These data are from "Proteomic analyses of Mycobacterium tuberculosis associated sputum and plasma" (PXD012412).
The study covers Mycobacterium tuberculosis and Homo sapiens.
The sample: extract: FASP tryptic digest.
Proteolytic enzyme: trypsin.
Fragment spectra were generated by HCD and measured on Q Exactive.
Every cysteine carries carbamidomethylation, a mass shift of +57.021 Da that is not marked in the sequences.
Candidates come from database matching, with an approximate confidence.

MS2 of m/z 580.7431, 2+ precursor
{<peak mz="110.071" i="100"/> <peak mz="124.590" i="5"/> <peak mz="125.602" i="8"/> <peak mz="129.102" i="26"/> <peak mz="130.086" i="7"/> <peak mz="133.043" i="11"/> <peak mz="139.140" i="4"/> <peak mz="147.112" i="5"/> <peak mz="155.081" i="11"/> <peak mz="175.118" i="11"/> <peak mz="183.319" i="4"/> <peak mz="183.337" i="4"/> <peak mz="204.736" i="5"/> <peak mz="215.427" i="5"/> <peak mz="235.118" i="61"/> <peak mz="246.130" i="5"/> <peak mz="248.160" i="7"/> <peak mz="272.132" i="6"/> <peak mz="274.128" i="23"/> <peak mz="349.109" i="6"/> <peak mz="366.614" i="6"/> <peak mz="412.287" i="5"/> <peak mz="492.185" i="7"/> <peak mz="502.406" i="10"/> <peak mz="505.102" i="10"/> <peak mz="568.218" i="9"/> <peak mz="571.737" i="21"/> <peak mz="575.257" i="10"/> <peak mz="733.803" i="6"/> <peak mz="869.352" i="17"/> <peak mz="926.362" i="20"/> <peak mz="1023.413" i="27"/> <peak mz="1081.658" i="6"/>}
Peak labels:
m/z 147.11: y1
m/z 248.16: y2
m/z 568.22: y4
m/z 869.35: y7
m/z 926.36: y8
m/z 1023.41: y9
m/z 235.12: b2
m/z 129.10: y1-H2O
m/z 130.09: y1-NH3
m/z 274.13: b3-H2O
m/z 575.26: b6-H2O
m/z 571.74: precursor-H2O++
m/z 155.08: int(PG)
m/z 110.07: imm. H
m/z 133.04: imm. C(cam)
Possible sequences:
* HPGTAECCTK (secure)
Elemental formula: C45H73N15O17S2
Mass error: -2.9 ppm
Explained intensity: 76%
Bonds covered: 6 of 9
From protein: Vitamin D-binding protein (GC, P02774)
Measured neutral mass: 1159.472 Da
Cleavage: one end was not made by the enzyme
Residues whose order the peaks leave open: T4-E6